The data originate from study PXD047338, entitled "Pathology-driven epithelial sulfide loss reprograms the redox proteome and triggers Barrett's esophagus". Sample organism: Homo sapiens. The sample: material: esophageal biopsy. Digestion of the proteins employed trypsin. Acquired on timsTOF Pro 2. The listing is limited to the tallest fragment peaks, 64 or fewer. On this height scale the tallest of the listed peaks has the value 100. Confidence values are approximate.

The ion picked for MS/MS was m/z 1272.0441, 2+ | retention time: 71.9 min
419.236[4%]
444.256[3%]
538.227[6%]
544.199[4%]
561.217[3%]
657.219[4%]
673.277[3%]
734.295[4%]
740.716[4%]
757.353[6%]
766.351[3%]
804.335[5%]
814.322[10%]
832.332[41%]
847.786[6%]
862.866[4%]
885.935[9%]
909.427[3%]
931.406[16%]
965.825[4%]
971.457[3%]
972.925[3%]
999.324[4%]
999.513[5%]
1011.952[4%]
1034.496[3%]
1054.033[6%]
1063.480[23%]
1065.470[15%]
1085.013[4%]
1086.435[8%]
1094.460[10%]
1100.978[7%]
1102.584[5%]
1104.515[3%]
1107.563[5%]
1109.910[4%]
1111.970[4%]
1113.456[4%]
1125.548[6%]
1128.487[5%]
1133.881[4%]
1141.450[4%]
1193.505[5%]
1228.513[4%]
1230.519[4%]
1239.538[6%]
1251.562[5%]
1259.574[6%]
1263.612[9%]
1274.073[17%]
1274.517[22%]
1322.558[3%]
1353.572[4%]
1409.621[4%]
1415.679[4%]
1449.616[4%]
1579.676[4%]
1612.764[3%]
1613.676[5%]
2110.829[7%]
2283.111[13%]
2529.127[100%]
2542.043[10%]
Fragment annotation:
y4 538.227
b4 561.217
a7 804.335
b7-H2O 814.322
b7 832.332
b8 931.406
y11 1063.480
b9 1094.460
y14 1449.616
ID: (ac)-M(ox)ELEDGVVYQEEPGGSGAVM(ox)SER
How sure: 90%
Other candidates: -
Mods: acetylation on the N-terminus, oxidation on M1 and oxidation on M20; Explained intensity: 23%; Backbone bonds with an ion: 6 of 22; Neutral mass: 2542.074 Da